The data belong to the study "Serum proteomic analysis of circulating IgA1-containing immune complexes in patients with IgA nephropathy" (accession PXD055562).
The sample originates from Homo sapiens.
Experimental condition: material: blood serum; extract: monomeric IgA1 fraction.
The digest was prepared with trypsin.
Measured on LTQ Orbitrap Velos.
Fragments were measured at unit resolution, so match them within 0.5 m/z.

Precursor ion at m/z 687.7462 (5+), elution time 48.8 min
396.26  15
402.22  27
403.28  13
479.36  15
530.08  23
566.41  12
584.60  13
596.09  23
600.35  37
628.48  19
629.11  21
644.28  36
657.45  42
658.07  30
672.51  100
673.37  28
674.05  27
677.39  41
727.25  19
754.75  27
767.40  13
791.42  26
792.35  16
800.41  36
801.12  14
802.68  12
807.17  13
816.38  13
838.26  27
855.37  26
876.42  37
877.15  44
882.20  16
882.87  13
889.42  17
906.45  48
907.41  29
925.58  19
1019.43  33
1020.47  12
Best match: QTVEAM(+15.99)KTILDDLRAEDHFSVIDFNQNIR
Probability correct: 0.90
Mods: oxidation on M6
Molecular formula: C148H236N42O50S
Theoretical neutral mass: 3433.6936 Da
Precursor mass error: +0.3 ppm
Matched intensity: 28%
Bond coverage: 7 of 28
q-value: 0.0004
Protein: Inter-alpha-trypsin inhibitor heavy chain H2 (ITIH2, P19823)
Organism: Homo sapiens
Residues the ladder does not order: Q1-L10, D11-R14, A15-V21, N25-Q26, N27-R29
Assigned peaks: 906.45 is y7; 644.28 is y5; 1019.43 is y8; 907.41 is y7 isotope; 402.22 is y3; 791.42 is y6; 889.42 is y7-NH3; 792.35 is y6 isotope; 396.26 is y6++; 816.38 is b14++; 1020.47 is y8 isotope; 566.41 is b10++